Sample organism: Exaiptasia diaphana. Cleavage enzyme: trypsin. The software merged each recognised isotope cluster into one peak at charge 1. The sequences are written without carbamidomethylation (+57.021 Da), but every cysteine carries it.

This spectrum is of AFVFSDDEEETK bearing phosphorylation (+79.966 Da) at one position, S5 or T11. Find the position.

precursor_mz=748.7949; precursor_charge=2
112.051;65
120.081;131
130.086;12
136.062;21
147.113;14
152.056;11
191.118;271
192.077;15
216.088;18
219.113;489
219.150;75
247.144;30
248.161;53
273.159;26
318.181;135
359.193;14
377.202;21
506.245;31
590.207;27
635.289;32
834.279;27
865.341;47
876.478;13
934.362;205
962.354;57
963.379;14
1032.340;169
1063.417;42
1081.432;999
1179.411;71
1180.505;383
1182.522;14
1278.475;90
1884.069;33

Supporting ion data: y2 at 248.161, y5 at 635.289 and y7 at 865.341. Fit: S5, not T11. The site turns out to be S5: AFVFS(+79.97)DDEEETK.

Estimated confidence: 99%
Fragment matches: [(120.081, "imm F"), (130.086, "y1-NH3"), (147.113, "y1"), (191.118, "a2"), (219.113, "b2"), (219.150, "int FV-CO"), (247.144, "int FV"), (248.161, "y2"), (318.181, "b3"), (359.193, "y3-H2O"), (377.202, "y3"), (506.245, "y4"), (590.207, "y9++"), (635.289, "y5"), (865.341, "y7"), (934.362, "y8-H3PO4"), (1032.340, "y8"), (1081.432, "y9-H3PO4"), (1179.411, "y9"), (1180.505, "y10-H3PO4"), (1278.475, "y10")]